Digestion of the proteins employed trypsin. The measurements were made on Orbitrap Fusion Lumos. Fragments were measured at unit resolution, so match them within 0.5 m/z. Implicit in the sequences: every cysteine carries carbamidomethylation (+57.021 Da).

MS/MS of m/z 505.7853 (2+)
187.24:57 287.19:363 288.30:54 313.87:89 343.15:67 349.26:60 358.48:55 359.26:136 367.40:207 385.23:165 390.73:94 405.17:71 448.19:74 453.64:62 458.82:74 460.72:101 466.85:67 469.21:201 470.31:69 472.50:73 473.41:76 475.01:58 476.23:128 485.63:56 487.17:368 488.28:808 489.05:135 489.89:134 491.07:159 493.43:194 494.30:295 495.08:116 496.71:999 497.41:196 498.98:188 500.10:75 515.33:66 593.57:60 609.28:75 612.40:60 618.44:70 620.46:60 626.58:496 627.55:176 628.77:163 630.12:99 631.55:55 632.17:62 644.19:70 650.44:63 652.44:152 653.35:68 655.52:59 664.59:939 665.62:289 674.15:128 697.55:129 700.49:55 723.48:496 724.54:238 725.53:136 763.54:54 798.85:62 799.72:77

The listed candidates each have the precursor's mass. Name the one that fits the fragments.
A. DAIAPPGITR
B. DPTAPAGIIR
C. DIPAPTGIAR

Candidate B, DPTAPAGIIR.

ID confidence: 95%
Ion assignments: 313.87 = y6++; 367.40 = b4-H2O; 385.23 = b4; 496.71 = p-H2O++; 626.58 = y6; 627.55 = y6 13C; 697.55 = y7; 723.48 = b8; 724.54 = b8 13C